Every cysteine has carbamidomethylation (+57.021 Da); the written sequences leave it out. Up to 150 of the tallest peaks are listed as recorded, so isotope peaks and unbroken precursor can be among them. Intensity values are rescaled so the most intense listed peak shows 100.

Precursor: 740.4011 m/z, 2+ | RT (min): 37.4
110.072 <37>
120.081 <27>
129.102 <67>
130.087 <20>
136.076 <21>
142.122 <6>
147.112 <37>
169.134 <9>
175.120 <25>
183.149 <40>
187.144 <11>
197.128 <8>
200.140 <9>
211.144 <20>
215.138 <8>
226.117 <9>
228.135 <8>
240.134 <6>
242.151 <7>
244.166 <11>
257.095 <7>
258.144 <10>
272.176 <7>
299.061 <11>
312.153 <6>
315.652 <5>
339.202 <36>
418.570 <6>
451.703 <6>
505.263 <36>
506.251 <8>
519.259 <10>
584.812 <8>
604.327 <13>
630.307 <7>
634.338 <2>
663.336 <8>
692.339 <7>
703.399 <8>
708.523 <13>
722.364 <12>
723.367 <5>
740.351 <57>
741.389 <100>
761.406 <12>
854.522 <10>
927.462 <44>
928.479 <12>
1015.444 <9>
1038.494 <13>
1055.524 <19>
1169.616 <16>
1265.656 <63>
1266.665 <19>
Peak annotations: 110.07 is imm. H | 129.10 is y1-H2O | 130.09 is y1-NH3 | 147.11 is y1 | 183.15 is int PL-CO | 187.14 is a2 | 197.13 is b2-H2O | 211.14 is int PL | 215.14 is b2 | 242.15 is int LQ | 258.14 is y2-H2O | 339.20 is int PLQ | 505.26 is y4 | 519.26 is y8-H2O(2+) | 584.81 is y9(2+) | 604.33 is y5 | 761.41 is int PLQWHV | 927.46 is y7 | 1038.49 is y8-NH3 | 1055.52 is y8 | 1265.66 is y10 | 1266.67 is y10+i
Candidate: LTPLQWHVTQEK - 0.99
Monoisotopic mass: 1478.7882 Da; Precursor error: -0.3 ppm; Share of listed intensity explained: 54%; Bond coverage: 7 of 11; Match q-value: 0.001; Species: Apis mellifera; Precursor neutral mass: 1478.788 Da

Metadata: Material from Apis mellifera was analysed. The protease here was trypsin. The peptides were measured on Q Exactive.